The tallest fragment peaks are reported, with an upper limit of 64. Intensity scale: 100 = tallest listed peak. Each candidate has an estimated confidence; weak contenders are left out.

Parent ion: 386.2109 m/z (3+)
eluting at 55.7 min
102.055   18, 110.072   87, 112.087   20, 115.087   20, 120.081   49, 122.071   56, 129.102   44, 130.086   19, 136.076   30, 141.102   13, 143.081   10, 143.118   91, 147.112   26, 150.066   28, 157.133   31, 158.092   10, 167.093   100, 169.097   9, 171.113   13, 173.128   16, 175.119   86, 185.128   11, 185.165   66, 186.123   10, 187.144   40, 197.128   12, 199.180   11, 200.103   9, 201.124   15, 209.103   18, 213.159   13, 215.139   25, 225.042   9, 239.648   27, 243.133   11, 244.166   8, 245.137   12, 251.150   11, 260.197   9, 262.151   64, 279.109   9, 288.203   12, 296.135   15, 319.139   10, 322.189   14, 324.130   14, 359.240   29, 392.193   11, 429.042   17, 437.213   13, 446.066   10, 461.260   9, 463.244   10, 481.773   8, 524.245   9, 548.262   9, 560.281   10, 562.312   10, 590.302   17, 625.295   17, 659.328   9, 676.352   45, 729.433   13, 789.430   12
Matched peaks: 175.119 y1+ +R, 239.648 y3++ +FR, 481.773 y7++, 324.130 b2+ +[Carbamidomethyl]-HE, 437.213 b3+ +L, 158.092 y1-NH3+, 461.260 y3-NH3+, 590.302 y4-NH3+, 167.093 a1+, 296.135 a2+, 102.055 immonium E, 110.072 immonium H, 112.087 immonium R-NH3, 120.081 immonium F
Suggested sequence: [Carbamidomethyl]-HELIEFRR
Conf.: 60%
Other candidates: H[Carbamidomethyl]ELIEFRR 30%

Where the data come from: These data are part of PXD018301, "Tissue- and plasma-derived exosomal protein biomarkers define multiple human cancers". The study covers Homo sapiens and Mus musculus. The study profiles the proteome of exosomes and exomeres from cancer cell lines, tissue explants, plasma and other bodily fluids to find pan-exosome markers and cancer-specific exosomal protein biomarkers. Experimental condition: strain: Pan02 (pancreatic cancer cell line); material: exosomes from cell culture supernatant; extract: sequential ultracentrifugation, tryptic digest. Proteins were subjected to digestion with trypsin. The experiment used HCD for fragmentation.